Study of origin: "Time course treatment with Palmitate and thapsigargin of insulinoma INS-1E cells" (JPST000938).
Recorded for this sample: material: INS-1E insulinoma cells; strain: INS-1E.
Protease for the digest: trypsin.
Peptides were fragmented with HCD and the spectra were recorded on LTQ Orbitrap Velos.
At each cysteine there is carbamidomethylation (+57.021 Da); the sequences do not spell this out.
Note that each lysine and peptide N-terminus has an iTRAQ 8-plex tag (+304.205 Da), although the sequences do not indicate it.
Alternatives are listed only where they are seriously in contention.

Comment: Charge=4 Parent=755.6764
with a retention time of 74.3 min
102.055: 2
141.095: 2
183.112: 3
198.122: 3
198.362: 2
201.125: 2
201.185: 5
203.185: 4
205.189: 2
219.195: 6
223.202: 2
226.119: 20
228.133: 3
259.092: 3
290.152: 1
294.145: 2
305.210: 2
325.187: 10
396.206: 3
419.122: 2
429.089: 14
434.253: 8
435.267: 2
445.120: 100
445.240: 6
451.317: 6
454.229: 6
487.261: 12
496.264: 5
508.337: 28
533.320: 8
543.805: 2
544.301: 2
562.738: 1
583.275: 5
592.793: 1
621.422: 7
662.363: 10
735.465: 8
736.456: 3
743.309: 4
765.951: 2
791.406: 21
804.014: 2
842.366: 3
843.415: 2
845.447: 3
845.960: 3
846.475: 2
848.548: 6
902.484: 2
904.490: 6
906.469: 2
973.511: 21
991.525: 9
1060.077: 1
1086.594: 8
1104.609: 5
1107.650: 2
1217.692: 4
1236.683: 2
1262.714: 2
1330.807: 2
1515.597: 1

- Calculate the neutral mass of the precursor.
  In daltons, 3018.676, from (m/z − 1.00728) × 4.

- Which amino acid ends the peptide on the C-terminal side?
  K (lysine).

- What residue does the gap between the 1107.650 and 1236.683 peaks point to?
  Gap of 129.033 observed, consistent with residue mass 129.043 for glutamate (E).

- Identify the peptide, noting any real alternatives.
  EVEEISLLLPQVEECVLNLGK (very high, 99%)

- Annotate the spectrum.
  451.32 -> y1, 508.34 -> y2, 621.42 -> y3, 735.47 -> y4, 848.55 -> y5, 1107.65 -> y7, 1236.68 -> y8, 845.45 -> y12^2+, 434.25 -> b1, 533.32 -> b2, 662.36 -> b3, 791.41 -> b4, 904.49 -> b5, 991.53 -> b6, 1104.61 -> b7, 1217.69 -> b8, 973.51 -> b6-H2O, 1086.59 -> b7-H2O, 325.19 -> int. PQV, 419.12 -> int. EEC, 454.23 -> int. PQVE, 583.28 -> int. PQVEE, 743.31 -> int. PQVEEC, 102.06 -> imm. E, 305.21 -> tag ion, 736.46 -> y4 isotope, 845.96 -> y12^2+ isotope, 846.48 -> y12^2+ 2nd isotope

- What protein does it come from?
  Nucleolar protein 56 (Nop56, F7FCF9, Rattus norvegicus), residues 21 to 41 (not unique: other genes encoding it, 1).

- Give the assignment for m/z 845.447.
  The peak at m/z 845.447 is assigned to y12^2+, which represents the last 12 residues (PQVEECVLNLGK), charge 2+.

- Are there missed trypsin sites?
  None.

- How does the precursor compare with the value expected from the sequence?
  That is an error of -0.2 ppm, since the calculated m/z is 755.6766.